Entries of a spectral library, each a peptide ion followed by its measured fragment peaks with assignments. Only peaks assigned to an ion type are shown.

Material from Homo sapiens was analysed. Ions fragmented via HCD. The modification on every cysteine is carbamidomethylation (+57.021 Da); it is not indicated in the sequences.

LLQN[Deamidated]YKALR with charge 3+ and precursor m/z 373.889
(136.076 0.53) [imm. Y]
(157.109 0.03) [y1-H2O]
(158.092 0.09) [y1-NH3]
(175.119 0.71) [y1]
(199.181 0.57) [a2]
(227.175 0.09) [b2]
(325.702 0.03) [y5++]
(357.176 0.13) [int. LQN[Deamidated]]
(359.240 1.00) [y3]
(487.336 0.33) [y4]
(503.787 0.04) [y8++]
(633.373 0.08) [y5-NH3]
(650.400 0.75) [y5]
(765.427 0.62) [y6]
Estimated probability: 90%
Close rivals: LLQN[Deamidated]YKLAR, probability 5%

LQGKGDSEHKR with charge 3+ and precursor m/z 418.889
(110.072 0.05) [imm. H]
(175.119 0.19) [y1]
(186.089 0.01) [int. QG]
(186.124 0.08) [int. GK]
(214.155 0.01) [a2]
(220.640 0.13) [y3++]
(225.123 0.13) [b2-NH3]
(242.150 0.16) [b2]
(303.213 0.09) [y2]
(328.677 0.22) [y5++]
(358.172 0.04) [int. GKGD]
(381.194 0.08) [y10+++]
(381.528 0.08) [y10+++ isotope]
(412.888 0.05) [parent-H2O+++]
(413.217 0.07) [parent-NH3+++]
(414.701 0.15) [y7++]
(440.272 0.11) [y3]
(478.751 0.08) [y8++]
(498.254 0.07) [y9-H2O++]
(498.750 0.03) [y9-NH3++]
(507.260 1.00) [y9++]
(562.285 0.20) [y10-H2O++]
(562.778 0.48) [y10-NH3++]
(569.311 0.02) [y4]
(571.289 0.17) [y10++]
(656.343 0.09) [y5]
(811.370 0.02) [y7-NH3]
(828.393 0.21) [y7]
Estimated probability: 99%

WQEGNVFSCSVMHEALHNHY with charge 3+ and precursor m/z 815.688
(252.109 0.18) [int. HN]
(287.150 0.15) [a2]
(298.118 1.00) [b2-NH3]
(315.145 0.69) [b2]
(319.140 0.55) [y2]
(416.155 0.16) [y3-NH3]
(433.183 0.38) [y3]
(444.187 0.16) [b3]
(570.240 0.38) [y4]
(598.223 0.13) [b5-NH3]
(683.326 0.16) [y5]
(754.362 0.30) [y6]
(792.837 0.34) [y13++]
(866.372 0.66) [y14++]
(883.404 0.28) [y7]
(915.906 0.27) [y15++]
(992.933 0.15) [y17-NH3++]
(1001.440 0.34) [y17++]
(1020.464 0.44) [y8]
(1056.956 0.27) [y18-H2O++]
(1065.962 0.69) [y18++]
(1121.478 0.56) [y19-NH3++]
(1151.510 0.45) [y9]
(1337.606 0.20) [y11]
(1584.665 0.27) [y13]
(1731.739 0.21) [y14]
Estimated probability: 99%